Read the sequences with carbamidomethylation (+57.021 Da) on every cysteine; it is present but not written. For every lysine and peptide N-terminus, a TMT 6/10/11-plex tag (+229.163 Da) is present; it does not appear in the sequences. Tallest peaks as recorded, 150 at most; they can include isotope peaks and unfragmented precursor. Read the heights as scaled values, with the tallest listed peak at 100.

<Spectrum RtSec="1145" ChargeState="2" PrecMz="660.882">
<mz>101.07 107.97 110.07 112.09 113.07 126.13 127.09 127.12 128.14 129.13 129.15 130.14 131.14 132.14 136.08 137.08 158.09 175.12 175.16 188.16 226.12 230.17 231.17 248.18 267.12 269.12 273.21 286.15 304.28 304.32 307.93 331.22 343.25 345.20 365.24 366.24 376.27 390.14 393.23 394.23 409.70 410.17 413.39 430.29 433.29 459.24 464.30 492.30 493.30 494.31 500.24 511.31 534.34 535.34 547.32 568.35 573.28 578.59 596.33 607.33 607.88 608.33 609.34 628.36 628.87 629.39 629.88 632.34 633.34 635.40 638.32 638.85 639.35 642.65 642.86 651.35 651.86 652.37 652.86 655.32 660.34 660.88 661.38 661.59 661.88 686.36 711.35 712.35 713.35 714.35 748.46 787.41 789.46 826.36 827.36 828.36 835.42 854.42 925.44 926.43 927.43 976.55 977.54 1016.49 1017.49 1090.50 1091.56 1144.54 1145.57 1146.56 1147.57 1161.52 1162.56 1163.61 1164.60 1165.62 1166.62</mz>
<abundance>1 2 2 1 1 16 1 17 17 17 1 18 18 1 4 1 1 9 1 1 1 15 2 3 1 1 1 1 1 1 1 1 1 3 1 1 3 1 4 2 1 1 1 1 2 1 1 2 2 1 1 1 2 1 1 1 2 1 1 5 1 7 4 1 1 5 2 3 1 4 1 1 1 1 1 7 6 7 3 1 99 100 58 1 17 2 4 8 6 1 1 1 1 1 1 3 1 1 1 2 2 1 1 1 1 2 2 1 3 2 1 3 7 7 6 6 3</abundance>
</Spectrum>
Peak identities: 376.27 y1 | 433.29 y2 | 534.34 y3 | 635.40 y4 | 748.46 y5 | 976.55 y7 | 345.20 b1 | 459.24 b2 | 573.28 b3 | 686.36 b4 | 787.41 b5 | 651.86 parent-H2O²⁺ | 126.13 reporter ion | 127.12 reporter ion | 128.14 reporter ion | 129.13 reporter ion | 130.14 reporter ion | 131.14 reporter ion | 132.14 reporter ion M+1 | 535.34 y3 M+1 | 977.54 y7 M+1
Top hit: DNNLTTGK
Confidence: possible, 50%
Other contenders: DNNITTGK [possible, 40%]
Mass alone cannot separate the I and L versions.
Neutral mass: 1319.749 Da

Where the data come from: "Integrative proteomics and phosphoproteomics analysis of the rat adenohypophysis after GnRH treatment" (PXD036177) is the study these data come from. Species: Rattus norvegicus. Experimental condition: material: adenohypophysis; multiplexed conditions: negative control and GnRH (gonadorelin) treated. Proteins were digested with trypsin. For these measurements the instrument was Q Exactive HF and fragmentation was done by HCD.